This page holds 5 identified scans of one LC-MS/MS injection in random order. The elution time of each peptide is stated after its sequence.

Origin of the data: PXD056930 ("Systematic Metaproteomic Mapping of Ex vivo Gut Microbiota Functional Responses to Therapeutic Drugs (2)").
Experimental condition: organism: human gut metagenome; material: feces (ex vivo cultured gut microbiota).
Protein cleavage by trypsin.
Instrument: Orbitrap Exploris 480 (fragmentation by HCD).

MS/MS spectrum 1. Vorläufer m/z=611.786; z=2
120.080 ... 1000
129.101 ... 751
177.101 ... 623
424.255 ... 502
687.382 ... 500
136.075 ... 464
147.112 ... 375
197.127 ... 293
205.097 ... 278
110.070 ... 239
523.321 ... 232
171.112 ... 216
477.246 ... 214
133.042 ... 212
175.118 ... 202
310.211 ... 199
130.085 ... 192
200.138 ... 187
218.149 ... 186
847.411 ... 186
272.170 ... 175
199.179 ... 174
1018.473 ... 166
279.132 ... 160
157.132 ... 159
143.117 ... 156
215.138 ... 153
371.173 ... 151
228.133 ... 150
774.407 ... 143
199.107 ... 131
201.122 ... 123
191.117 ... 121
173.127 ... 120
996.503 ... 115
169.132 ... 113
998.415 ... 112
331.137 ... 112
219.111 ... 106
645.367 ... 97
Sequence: GFGNC[Carbamidomethyl]PIC[Carbamidomethyl]VAK
Conf.: confident
Also possible: none in contention
Fragment assignments: F immonium (120.080), y1-H2O (129.101), y1-NH3 (130.085), C(cam) immonium (133.042), y1 (147.112), a2 (177.101), y2-H2O (200.138), y2-NH3 (201.122), b2 (205.097), y2 (218.149), internal-C[Carbamidomethyl]PI (371.173), y4 (477.246), y6 (687.382), y7 (847.411), y9 (1018.473)
Retention time: 26.0 min

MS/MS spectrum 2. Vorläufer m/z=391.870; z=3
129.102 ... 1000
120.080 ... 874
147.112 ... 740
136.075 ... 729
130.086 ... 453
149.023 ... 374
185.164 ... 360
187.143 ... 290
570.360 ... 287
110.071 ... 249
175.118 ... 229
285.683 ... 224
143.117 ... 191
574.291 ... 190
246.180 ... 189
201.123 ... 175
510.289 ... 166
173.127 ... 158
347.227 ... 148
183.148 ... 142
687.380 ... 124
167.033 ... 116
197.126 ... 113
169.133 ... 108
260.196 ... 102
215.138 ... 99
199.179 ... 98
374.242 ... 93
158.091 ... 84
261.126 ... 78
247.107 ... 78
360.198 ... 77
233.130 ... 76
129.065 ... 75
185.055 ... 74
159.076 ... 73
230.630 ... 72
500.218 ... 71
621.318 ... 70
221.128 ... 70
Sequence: MKEFQYTVK
Conf.: confident
Also possible: none in contention
Fragment assignments: F immonium (120.080), y1-H2O (129.102), y1-NH3 (130.086), Y immonium (136.075), y1 (147.112), y2 (246.180), y3 (347.227), y4 (510.289), y5-NH3 (621.318)
Retention time: 23.0 min

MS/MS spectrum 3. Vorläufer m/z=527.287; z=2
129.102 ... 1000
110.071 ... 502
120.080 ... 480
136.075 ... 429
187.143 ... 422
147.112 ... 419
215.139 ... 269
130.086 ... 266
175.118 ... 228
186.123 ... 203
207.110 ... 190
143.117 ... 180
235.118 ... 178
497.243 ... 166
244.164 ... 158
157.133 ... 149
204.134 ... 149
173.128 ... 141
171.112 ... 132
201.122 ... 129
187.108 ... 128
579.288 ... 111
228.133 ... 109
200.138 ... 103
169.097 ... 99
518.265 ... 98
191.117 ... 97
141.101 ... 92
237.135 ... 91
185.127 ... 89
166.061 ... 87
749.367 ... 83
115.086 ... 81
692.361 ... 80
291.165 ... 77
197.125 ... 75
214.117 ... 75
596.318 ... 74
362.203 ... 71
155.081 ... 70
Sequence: GGLDHVIASGK
Conf.: confident
Also possible: none in contention
Fragment assignments: H immonium (110.071), y1-H2O (129.102), y1-NH3 (130.086), y1 (147.112), y2-H2O (186.123), y2-NH3 (187.108), a3 (200.138), y2 (204.134), b3 (228.133), y3 (291.165), y4 (362.203), b6 (579.288)
Retention time: 17.9 min

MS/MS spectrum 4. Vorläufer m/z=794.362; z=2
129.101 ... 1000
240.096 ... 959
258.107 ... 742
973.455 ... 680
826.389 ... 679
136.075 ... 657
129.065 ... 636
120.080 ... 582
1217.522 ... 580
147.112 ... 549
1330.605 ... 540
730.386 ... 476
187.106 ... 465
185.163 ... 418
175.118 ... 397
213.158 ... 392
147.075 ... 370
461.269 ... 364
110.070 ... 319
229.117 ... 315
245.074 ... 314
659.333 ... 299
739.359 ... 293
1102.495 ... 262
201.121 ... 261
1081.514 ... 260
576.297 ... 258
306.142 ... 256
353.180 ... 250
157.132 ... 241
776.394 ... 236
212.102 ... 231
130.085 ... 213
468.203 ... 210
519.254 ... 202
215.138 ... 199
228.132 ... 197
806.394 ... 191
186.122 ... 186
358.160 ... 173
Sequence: EQLDEFSYN[Deamidated]SQVK
Conf.: confident
Also possible: none in contention
Fragment assignments: F immonium (120.080), y1-H2O (129.101), y1-NH3 (130.085), Y immonium (136.075), y1 (147.112), internal-LD-CO (201.121), internal-QV (228.132), internal-LD (229.117), b2-H2O (240.096), internal-DE (245.074), b2 (258.107), b3-H2O (353.180), internal-LDE (358.160), y4 (461.269), b4-H2O (468.203), y5 (576.297), y6 (739.359), y7 (826.389), y8 (973.455), y9 (1102.495), y10 (1217.522), y11 (1330.605)
Retention time: 30.7 min

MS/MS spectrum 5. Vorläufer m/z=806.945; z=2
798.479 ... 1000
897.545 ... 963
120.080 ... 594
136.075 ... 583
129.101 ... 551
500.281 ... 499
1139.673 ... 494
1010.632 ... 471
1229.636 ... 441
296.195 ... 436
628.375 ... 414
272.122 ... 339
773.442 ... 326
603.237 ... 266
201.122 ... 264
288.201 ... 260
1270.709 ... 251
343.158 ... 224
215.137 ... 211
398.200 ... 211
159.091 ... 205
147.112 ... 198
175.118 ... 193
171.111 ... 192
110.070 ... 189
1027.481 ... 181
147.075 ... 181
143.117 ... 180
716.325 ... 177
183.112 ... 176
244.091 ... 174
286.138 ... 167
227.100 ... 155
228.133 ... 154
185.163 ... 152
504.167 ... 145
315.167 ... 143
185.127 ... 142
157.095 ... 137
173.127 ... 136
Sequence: VGDAMEIVGIKPDRL
Conf.: confident
Also possible: none in contention
Fragment assignments: a2 (129.101), internal-GI-CO (143.117), b2 (157.095), internal-GI (171.111), internal-GDA (244.091), b3 (272.122), y2 (288.201), a4 (315.167), b4 (343.158), y4 (500.281), b6 (603.237), y5 (628.375), b7 (716.325), y7 (798.479), y8 (897.545), y9 (1010.632), y10 (1139.673), y11 (1270.709)
Retention time: 40.6 min